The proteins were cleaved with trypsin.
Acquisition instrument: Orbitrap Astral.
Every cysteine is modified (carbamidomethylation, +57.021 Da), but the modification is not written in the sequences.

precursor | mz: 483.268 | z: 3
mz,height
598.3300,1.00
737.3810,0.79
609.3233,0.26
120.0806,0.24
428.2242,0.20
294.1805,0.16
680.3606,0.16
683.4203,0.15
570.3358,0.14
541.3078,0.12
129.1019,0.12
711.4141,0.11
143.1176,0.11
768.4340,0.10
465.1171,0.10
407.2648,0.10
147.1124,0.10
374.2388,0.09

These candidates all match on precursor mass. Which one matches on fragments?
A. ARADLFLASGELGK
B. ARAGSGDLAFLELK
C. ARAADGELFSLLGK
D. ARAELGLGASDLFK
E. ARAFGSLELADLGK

Choice D, ARAELGLGASDLFK.

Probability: 99%
Peak labels: immonium F 120.0806, y1-H2O 129.1019, y1 147.1124, y2 294.1805, y3 407.2648, b4 428.2242, b5 541.3078, a6 570.3358, b6 598.3300, y5 609.3233, y6 680.3606, a7 683.4203, b7 711.4141, y7 737.3810, b8 768.4340